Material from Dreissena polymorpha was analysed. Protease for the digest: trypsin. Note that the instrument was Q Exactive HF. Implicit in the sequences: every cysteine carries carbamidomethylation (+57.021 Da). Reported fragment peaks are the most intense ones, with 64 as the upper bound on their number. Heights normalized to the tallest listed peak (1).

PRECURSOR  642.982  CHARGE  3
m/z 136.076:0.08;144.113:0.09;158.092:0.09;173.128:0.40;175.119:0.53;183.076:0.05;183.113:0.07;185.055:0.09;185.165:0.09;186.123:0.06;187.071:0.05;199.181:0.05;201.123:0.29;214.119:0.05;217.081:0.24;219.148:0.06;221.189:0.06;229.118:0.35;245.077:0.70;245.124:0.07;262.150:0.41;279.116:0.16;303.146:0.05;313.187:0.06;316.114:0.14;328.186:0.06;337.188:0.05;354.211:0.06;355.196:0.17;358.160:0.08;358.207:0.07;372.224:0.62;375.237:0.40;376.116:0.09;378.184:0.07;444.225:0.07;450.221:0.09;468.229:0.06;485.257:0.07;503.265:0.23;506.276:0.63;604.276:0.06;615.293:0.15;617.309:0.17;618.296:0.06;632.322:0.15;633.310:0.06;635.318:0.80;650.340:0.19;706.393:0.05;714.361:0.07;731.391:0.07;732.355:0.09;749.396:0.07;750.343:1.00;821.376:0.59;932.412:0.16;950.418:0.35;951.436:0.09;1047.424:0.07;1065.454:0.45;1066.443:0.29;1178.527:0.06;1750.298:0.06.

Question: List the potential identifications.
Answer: SIK[Carbamyl]MFVLDEADEMLSR (probable)

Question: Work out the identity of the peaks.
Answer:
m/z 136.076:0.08 ?;144.113:0.09 ?;158.092:0.09 y1-NH3;173.128:0.40 a2;175.119:0.53 y1;183.076:0.05 ?;183.113:0.07 b2-H2O;185.055:0.09 ?;185.165:0.09 ?;186.123:0.06 ?;187.071:0.05 int(AD);199.181:0.05 ?;201.123:0.29 b2;214.119:0.05 ?;217.081:0.24 int(DE-CO);219.148:0.06 ?;221.189:0.06 ?;229.118:0.35 int(LD);245.077:0.70 int(DE);245.124:0.07 y2-NH3;262.150:0.41 y2;279.116:0.16 int(MF);303.146:0.05 int(K[Carbamyl]M);313.187:0.06 ?;316.114:0.14 int(DEA);328.186:0.06 int(VLD);337.188:0.05 ?;354.211:0.06 b3-H2O;355.196:0.17 b3-NH3;358.160:0.08 int(LDE);358.207:0.07 y3-NH3;372.224:0.62 b3;375.237:0.40 y3;376.116:0.09 int(DEM);378.184:0.07 int(MFV);444.225:0.07 ?;450.221:0.09 ?;468.229:0.06 ?;485.257:0.07 b4-H2O;503.265:0.23 b4;506.276:0.63 y4;604.276:0.06 ?;615.293:0.15 ?;617.309:0.17 y5-H2O;618.296:0.06 y5-NH3;632.322:0.15 b5-H2O;633.310:0.06 b5-NH3;635.318:0.80 y5;650.340:0.19 b5;706.393:0.05 ?;714.361:0.07 ?;731.391:0.07 b6-H2O;732.355:0.09 ?;749.396:0.07 b6;750.343:1.00 y6;821.376:0.59 y7;932.412:0.16 y8-H2O;950.418:0.35 y8;951.436:0.09 ?;1047.424:0.07 y9-H2O;1065.454:0.45 y9;1066.443:0.29 ?;1178.527:0.06 y10;1750.298:0.06 ?.

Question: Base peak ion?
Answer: The annotation at m/z 750.343 is y6, which stands for the last 6 residues (DEMLSR), charge 1+.

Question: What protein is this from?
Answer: RNA helicase (DPMN_140832, A0A9D4G8B3), residues 178 to 193.

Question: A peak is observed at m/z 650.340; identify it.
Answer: The peak at m/z 650.340 is the ion b5, which here means the first 5 residues (SIKMF), charge 1+.